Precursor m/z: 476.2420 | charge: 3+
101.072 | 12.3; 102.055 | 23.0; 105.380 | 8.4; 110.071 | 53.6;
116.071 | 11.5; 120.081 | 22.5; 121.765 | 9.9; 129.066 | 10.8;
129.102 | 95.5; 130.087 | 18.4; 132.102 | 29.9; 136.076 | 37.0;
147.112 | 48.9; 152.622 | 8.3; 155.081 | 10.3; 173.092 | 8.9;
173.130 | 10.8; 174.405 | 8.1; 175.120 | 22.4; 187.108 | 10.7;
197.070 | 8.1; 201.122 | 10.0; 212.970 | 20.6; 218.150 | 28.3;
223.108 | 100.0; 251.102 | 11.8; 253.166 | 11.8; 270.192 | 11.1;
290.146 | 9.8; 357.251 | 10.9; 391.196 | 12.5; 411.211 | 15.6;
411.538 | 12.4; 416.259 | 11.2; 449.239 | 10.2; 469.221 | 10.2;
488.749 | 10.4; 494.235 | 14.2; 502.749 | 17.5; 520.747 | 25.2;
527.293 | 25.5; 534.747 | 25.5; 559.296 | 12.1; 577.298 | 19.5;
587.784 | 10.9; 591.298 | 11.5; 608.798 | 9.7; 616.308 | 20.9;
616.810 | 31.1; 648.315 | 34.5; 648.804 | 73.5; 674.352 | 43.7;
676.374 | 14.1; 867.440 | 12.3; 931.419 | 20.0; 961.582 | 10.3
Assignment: LREQM(+15.99)EQHLNL
Estimated probability: 0.98
Modified residues: oxidation on M5
Theoretical neutral mass: 1425.7034 Da
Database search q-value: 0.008
Source protein: Medium-chain acyl-CoA ligase ACSF2, mitochondrial (ACSF2, Q17QJ1)
Measured neutral mass: 1425.704 Da
Labelled peaks: 132.102: y1, 270.192: b2, 527.293: b4, 931.419: b7, 534.747: b8++, 591.298: b9++, 648.315: b10++, 648.804: y10-NH3++, 253.166: b2-NH3, 101.072: imm Q, 102.055: imm E, 110.071: imm H

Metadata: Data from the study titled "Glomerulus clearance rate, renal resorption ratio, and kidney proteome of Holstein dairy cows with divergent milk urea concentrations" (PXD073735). This one is from Bos taurus. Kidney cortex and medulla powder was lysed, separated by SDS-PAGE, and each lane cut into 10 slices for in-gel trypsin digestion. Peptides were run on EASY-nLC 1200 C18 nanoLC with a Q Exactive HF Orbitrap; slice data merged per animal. Sample conditions: strain: German Holstein; material: kidney cortex and medulla; medium: total mixed ration, 15% crude protein. Digested with trypsin. The instrument was Q Exactive HF.